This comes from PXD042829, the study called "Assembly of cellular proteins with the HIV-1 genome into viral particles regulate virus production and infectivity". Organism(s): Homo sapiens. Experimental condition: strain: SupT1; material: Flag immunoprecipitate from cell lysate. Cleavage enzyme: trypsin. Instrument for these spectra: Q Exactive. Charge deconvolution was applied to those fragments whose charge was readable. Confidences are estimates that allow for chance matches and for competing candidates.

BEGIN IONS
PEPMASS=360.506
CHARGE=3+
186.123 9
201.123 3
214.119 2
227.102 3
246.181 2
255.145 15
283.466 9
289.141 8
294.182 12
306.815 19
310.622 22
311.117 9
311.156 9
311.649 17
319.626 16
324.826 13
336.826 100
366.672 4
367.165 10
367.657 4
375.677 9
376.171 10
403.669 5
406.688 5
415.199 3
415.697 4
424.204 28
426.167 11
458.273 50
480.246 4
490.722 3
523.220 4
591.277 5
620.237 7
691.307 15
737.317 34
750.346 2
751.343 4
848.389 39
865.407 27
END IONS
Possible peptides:
1) VQTISDC[Carbamidomethyl]EK (0.90)
Modifications: carbamidomethylation on C7
Formula: C43H74N12O18S
Matched intensity: 15%
Protein match: DNA annealing helicase and endonuclease ZRANB3 (ZRANB3, Q5FWF4)
Organism: Homo sapiens
Observed mass: 1078.496 Da
Peak labels:
310.622 y5-H2O++
319.626 y5++
367.165 y6-H2O++
376.171 y6++
311.117 y5-NH3++
620.237 y5-H2O
367.657 y6-NH3++
751.343 y6
490.722 y8++